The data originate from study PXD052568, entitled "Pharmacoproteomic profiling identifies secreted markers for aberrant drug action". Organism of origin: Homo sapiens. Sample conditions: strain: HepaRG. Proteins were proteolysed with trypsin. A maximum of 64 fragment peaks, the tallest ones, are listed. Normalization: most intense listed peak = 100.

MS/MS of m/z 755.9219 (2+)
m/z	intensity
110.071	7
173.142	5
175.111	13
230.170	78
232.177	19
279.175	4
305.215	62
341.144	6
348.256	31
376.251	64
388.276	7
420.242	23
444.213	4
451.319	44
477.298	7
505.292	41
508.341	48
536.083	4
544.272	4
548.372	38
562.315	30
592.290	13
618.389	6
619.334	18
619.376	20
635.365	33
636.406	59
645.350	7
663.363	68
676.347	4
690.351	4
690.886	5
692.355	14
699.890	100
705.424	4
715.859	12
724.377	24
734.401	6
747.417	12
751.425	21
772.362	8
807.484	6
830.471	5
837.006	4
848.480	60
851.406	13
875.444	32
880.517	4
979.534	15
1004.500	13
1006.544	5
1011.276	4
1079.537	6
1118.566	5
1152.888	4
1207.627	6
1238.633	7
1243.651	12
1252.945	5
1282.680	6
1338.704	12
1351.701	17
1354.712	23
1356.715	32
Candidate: [TMTpro]-AEGTPN[Deamidated]QGK[TMTpro], probability 99%
Modified residues: a TMTpro tag on the N-terminus, deamidation on N6 and a TMTpro tag on K9
Formula: C52[13C]14H109N13[15N]4O22
Calculated monoisotopic mass: 1509.8284 Da
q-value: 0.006
From protein: Ribosome-binding protein 1 (RRBP1, Q9P2E9)
Species: Homo sapiens
Measured neutral mass: 1509.829 Da
Order taken from the database: none
What each peak is: intact tag at 305.215, internal-PN[Deamidated]Q at 341.144, a(1) at 348.256, b(1) at 376.251, y(1) at 451.319, a(2) at 477.298, b(2) at 505.292, y(2) at 508.341, b(3) at 562.315, y(3)-H2O at 618.389, y(3)-NH3 at 619.376, a(4) at 635.365, b(4)-H2O at 645.350, b(4) at 663.363, y(4)-NH3 at 734.401, y(4) at 751.425, y(5) at 848.480, b(6) at 875.444, y(7) at 1006.544, y(8)-NH3 at 1118.566